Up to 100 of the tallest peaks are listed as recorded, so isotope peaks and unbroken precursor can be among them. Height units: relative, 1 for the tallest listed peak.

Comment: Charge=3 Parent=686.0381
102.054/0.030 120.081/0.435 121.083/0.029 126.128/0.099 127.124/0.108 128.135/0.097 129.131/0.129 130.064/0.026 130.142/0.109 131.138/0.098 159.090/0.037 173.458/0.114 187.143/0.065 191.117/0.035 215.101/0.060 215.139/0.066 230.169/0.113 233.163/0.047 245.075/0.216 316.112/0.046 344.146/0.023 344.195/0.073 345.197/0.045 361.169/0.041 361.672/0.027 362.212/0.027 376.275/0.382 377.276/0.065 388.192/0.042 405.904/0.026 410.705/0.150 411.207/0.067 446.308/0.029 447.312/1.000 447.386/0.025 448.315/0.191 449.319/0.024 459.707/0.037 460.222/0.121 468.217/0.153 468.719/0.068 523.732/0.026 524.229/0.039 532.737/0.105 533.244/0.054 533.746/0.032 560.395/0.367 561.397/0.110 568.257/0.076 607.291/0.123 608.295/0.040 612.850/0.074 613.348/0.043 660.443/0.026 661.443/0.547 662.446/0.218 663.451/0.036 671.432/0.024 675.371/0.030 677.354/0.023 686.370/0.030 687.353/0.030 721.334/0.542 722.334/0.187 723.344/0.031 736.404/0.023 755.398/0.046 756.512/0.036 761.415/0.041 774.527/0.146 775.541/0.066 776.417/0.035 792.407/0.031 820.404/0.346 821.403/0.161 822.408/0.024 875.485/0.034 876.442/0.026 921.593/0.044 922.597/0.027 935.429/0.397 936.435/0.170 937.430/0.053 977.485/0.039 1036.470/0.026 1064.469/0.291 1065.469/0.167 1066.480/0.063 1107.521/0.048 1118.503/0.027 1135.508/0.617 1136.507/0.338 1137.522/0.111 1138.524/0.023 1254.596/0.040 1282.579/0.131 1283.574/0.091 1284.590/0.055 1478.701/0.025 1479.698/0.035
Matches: {"(+229.16)-DDFNVDEAFLTIAK(+229.16)": 0.99}
PTMs: a TMT 6/10/11-plex tag on the N-terminus and a TMT 6/10/11-plex tag on K14 | Elemental formula: C88[13C]8H148N18[15N]2O29 | Explained intensity: 79% | Cleavages seen: 12 of 13 | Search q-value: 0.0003 | Order not fixed by the main ion series: D1-D2
Fragment assignments:
| m/z | ion |
|---|---|
| 376.275 | y1+ |
| 447.312 | y2+ |
| 560.395 | y3+ |
| 661.443 | y4+ |
| 774.527 | y5+ |
| 921.593 | y6+ |
| 460.222 | b2+ |
| 607.291 | b3+ |
| 721.334 | b4+ |
| 820.404 | b5+ |
| 935.429 | b6+ |
| 1064.469 | b7+ |
| 1135.508 | b8+ |
| 1282.579 | b9+ |
| 756.512 | y5-H2O+ |
| 1478.701 | b11-H2O+ |
| 792.407 | a5+ |
| 1036.470 | a7+ |
| 187.143 | internal LT-CO |
| 215.101 | internal VD |
| 215.139 | internal LT |
| 245.075 | internal DE |
| 316.112 | internal DEA |
| 344.146 | internal VDE |
| 102.054 | immonium E |
| 120.081 | immonium F |
| 230.169 | intact tag |
| 126.128 | reporter |
| 127.124 | reporter |
| 128.135 | reporter |
| 129.131 | reporter |
| 130.142 | reporter |
| 131.138 | reporter |
| 121.083 | immonium F iso1 |
| 377.276 | y1+ iso1 |
| 448.315 | y2+ iso1 |
| 449.319 | y2+ iso2 |
| 561.397 | y3+ iso1 |
| 608.295 | b3+ iso1 |
| 662.446 | y4+ iso1 |
| 663.451 | y4+ iso2 |
| 722.334 | b4+ iso1 |
| 821.403 | b5+ iso1 |
| 822.408 | b5+ iso2 |
| 922.597 | y6+ iso1 |
| 936.435 | b6+ iso1 |
| 1065.469 | b7+ iso1 |
| 1066.480 | b7+ iso2 |
| 1136.507 | b8+ iso1 |
| 1283.574 | b9+ iso1 |
| 1479.698 | b11-H2O+ iso1 |

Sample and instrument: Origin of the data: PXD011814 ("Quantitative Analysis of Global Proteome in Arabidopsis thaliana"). The sample under study is from Arabidopsis thaliana. Liquid nitrogen grinding, urea lysis, TCA precipitation, trypsin digestion, TMT 6-plex labelling, high pH RP-HPLC into 18 fractions, nanoLC-MS/MS on Q Exactive with EASY-nLC 1000. Sample conditions: material: seedling. Enzyme: trypsin. Note that the data were acquired on Q Exactive with HCD fragmentation.